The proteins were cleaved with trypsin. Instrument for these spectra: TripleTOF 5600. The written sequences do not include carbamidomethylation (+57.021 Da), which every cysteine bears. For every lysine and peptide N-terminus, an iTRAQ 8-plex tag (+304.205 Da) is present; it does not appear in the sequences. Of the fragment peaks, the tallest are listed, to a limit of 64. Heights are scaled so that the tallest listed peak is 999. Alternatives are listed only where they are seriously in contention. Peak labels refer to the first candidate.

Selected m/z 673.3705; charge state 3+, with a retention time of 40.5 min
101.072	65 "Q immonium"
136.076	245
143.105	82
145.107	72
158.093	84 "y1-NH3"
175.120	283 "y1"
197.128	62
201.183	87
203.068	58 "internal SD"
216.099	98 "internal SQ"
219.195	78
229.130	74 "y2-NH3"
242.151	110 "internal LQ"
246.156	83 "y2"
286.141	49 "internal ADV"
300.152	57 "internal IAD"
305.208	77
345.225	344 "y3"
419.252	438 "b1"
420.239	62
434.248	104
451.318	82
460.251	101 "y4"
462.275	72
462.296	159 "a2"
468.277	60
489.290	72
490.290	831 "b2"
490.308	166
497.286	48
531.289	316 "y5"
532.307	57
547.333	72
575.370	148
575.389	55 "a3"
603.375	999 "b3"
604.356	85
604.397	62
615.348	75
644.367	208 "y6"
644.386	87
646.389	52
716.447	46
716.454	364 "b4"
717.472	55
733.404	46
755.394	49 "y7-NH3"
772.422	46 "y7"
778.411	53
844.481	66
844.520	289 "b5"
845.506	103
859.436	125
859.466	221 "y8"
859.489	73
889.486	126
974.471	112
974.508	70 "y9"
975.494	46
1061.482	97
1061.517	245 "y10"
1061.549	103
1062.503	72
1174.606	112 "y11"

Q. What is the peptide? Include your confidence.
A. NALLQLSDSQIADVAR
Estimated confidence: 99%

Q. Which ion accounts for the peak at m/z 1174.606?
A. The m/z 1174.606 peak is y11, meaning the last 11 residues (LSDSQIADVAR), charge 1+.

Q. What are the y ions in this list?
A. y1, y2, y3, y4, y5, y6, y7, y8, y9, y10 and y11.